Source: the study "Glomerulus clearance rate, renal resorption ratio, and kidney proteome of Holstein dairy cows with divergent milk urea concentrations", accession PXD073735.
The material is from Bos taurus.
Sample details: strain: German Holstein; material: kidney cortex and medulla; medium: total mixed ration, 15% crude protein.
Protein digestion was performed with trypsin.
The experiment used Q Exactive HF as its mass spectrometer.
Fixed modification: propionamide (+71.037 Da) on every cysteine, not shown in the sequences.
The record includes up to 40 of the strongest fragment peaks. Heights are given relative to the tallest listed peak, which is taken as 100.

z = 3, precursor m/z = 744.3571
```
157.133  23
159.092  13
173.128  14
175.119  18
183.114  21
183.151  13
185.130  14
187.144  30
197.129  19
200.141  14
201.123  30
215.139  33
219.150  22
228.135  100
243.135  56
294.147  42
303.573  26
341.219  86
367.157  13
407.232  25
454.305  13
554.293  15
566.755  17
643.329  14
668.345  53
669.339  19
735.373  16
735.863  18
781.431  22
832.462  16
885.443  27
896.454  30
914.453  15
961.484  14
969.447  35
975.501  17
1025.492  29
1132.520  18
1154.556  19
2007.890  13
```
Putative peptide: INLLSSGDGGYEEDINFLM[Oxidation]K
Certainty: very high, 99%
Monoisotopic mass: 2230.0464 Da
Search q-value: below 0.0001
Protein match: Angiotensin-converting enzyme (ACE, P12820)
Observed mass: 2230.049 Da
Peak identities:
228.135	b2
341.219	b3
668.345	y5
294.147	y2
201.123	int LS
896.454	y7
1025.492	y8
407.232	y3
781.431	y6
183.114	int LS-H2O
1154.556	y9
832.462	y7-CH4SO
914.453	b10
554.293	y4
200.141	a2
173.128	int LS-CO
454.305	b4